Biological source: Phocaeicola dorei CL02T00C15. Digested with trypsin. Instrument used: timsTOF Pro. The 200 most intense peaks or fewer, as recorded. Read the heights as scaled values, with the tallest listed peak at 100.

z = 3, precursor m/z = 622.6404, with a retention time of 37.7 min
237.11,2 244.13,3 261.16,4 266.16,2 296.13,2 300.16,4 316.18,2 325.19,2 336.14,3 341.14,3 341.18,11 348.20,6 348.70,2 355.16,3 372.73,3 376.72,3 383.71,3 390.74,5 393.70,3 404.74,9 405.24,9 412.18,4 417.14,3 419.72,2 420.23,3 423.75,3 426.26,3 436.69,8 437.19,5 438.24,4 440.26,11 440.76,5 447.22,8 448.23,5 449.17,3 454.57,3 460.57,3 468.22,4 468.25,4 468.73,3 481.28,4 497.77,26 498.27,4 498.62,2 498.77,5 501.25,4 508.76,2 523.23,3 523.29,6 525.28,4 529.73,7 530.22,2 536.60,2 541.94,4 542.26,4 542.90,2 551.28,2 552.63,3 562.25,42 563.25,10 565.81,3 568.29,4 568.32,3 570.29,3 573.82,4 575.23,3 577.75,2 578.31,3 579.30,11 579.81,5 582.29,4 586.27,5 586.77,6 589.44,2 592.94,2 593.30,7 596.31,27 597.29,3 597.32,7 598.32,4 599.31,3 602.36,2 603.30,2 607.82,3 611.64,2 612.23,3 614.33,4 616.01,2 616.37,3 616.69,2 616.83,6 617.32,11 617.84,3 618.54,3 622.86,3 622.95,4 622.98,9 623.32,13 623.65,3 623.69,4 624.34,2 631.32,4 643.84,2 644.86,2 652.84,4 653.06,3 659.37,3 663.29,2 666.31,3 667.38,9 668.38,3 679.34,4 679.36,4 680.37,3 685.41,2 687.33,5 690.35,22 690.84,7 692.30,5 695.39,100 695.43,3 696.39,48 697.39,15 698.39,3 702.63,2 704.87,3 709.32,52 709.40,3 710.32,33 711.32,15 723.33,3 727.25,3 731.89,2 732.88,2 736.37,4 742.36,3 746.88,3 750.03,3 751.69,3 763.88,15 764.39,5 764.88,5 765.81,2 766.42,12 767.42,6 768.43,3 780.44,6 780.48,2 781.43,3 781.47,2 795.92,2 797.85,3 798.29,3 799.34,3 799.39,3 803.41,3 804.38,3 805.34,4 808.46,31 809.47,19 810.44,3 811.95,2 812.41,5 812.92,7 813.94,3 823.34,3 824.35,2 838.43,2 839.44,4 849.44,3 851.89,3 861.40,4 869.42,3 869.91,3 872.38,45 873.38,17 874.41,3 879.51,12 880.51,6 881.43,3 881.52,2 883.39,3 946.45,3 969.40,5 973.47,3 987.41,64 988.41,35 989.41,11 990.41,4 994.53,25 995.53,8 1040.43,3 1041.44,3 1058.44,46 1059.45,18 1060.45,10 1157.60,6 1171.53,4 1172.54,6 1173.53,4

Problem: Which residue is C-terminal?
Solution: It is lysine (K).

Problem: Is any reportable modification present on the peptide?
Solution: No, there is none to report.

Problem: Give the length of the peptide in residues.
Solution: It has 17 residues.

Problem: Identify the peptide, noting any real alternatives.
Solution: KHASTAVIADYFDADNK
Reliability: very strong, 99%

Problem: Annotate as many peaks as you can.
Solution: 244.13 (y2-NH3), 266.16 (b2), 296.13 (int. HAS), 300.16 (int. IAD), 348.20 (b7^2+), 348.70 (b7^2+ iso1), 355.16 (y6^2+), 404.74 (b8^2+), 436.69 (y7^2+), 437.19 (y7^2+ iso1), 440.26 (b9^2+), 440.76 (b9^2+ iso1), 447.22 (y4), 448.23 (y4 iso1), 449.17 (int. FDAD), 497.77 (b10^2+), 498.27 (b10^2+ iso1), 498.77 (b10^2+ iso2), 525.28 (b5), 529.73 (y9^2+), 562.25 (y5), 563.25 (y5 iso1), 570.29 (b11-H2O^2+), 577.75 (y10-NH3^2+), 578.31 (b6-H2O), 579.30 (b11^2+), 586.27 (y10^2+), 586.77 (y10^2+ iso1), 596.31 (b6), 597.32 (b6 iso1), 598.32 (b6 iso2), 643.84 (b12-H2O^2+), 652.84 (b12^2+), 692.30 (y6-NH3), 695.39 (b7), 696.39 (b7 iso1), 697.39 (b7 iso2), 698.39 (b7 iso3), 709.32 (y6), 710.32 (y6 iso1), 711.32 (y6 iso2), 780.48 (a8), 808.46 (b8), 809.47 (b8 iso1), 851.89 (b16-NH3^2+), 869.42 (y16^2+), 872.38 (y7), 873.38 (y7 iso1), 879.51 (b9), 880.51 (b9 iso1), 969.40 (y8-H2O), 987.41 (y8), 988.41 (y8 iso1), 989.41 (y8 iso2), 990.41 (y8 iso3), 994.53 (b10), 995.53 (b10 iso1), 1040.43 (y9-H2O), 1041.44 (y9-NH3), 1058.44 (y9), 1059.45 (y9 iso1), 1060.45 (y9 iso2), 1157.60 (b11), 1171.53 (y10)

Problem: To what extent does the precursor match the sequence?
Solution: m/z calculated: 622.6391. Resulting error: +2.0 ppm.